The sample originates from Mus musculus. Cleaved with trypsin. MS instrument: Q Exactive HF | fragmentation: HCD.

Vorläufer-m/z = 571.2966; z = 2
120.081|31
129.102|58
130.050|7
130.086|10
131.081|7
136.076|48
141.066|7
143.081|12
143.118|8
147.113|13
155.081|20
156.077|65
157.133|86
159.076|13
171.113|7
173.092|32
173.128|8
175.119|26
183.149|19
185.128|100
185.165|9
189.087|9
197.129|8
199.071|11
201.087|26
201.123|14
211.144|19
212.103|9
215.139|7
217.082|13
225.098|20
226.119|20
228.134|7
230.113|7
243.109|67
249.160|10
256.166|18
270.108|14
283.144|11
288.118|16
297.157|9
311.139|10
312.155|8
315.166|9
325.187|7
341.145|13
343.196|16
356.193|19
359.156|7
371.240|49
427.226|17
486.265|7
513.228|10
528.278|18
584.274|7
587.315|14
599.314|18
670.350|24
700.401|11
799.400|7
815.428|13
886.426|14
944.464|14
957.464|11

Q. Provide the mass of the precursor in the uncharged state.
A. M = (m/z − 1.00728) × 2 = 1140.579 Da.

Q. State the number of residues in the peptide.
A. 12 residues in total.

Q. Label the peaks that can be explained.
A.
131.081  int AS-CO
141.066  int AS-H2O
143.081  int AA
155.081  int AT-H2O
156.077  y(1)
157.133  a(2)
159.076  int AS
173.092  int AT
173.128  int IS-CO
185.128  b(2)
189.087  int SE-CO
199.071  int SE-H2O
201.087  int EA
201.123  int IS
212.103  int AAS-H2O
217.082  int SE
225.098  y(2)-H2O
230.113  int AAS
243.109  y(2)
256.166  b(3)
270.108  int ASE-H2O
288.118  int ASE
315.166  int AATA
325.187  b(4)-H2O
343.196  b(4)
356.193  y(3)
359.156  int AASE
427.226  y(4)
528.278  y(5)
599.314  y(6)
670.350  y(7)
799.400  y(8)
886.426  y(9)
957.464  y(10)

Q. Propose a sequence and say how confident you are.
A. LAASEAATAISH (very strong, 99%)

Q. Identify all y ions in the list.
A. y1, y2, y3, y4, y5, y6, y7, y8, y9 and y10.

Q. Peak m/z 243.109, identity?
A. m/z 243.109 = y(2); the last 2 residues (SH), charge 1+.

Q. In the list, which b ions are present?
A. b2, b3 and b4.